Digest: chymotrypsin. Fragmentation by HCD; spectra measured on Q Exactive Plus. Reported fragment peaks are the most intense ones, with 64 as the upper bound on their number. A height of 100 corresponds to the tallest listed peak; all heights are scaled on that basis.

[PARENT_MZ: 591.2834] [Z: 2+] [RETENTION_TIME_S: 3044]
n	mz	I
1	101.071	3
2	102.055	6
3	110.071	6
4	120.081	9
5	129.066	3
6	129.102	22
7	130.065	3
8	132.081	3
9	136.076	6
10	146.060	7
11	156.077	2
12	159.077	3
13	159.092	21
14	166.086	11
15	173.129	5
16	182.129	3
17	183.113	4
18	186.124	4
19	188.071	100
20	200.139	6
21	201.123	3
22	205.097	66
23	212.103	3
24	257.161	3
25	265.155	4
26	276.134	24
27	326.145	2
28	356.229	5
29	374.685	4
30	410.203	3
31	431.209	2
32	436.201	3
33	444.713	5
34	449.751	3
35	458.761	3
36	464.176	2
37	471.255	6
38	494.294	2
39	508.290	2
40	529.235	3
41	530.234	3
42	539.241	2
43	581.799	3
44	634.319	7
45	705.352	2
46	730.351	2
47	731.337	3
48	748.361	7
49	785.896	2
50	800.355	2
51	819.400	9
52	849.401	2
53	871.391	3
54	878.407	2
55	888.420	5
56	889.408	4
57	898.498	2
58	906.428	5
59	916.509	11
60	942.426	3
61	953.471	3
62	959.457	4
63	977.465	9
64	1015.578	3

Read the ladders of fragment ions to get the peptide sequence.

The precursor's neutral mass is 1180.552 Da, given m/z 591.2834 and charge 2+.

In the b series, reading runs from the N-terminus and begins at a proton (1.007):
b? 129.066: +128.059 = a gap that could be Q, or A + G
b? 257.161: +128.095 = K
b? 356.229: +99.068 = V
b? 471.255: +115.026 = D
b? 634.319: +163.064 = Y
b? 748.361: +114.042 = N
b? 819.400: +71.039 = A
b? 906.428: +87.028 = S
b? 977.465: +71.037 = A
End of the b ladder to MH+ - H2O: 186.08 = W

Partial sequence: <128.059>KVDYNASAW.

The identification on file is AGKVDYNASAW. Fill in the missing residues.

128.059 = AG (calculated 128.059)
Total: 1180.551 Da calculated, 1180.552 Da from the precursor.

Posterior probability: 99%
Fragment ions: 101.071 a2 | 129.066 b2 | 136.076 imm(Y) | 159.077 int AS | 159.092 imm(W) | 186.124 int GK | 205.097 y1 | 257.161 b3 | 276.134 y2 | 356.229 b4 | 374.685 b7(2+) | 410.203 b8(2+) | 444.713 b9-H2O(2+) | 464.176 int DYNA | 471.255 b5 | 530.234 y5-H2O | 634.319 b6 | 730.351 b7-H2O | 731.337 b7-NH3 | 748.361 b7 | 819.400 b8 | 888.420 b9-H2O | 889.408 b9-NH3 | 906.428 b9 | 959.457 b10-H2O | 977.465 b10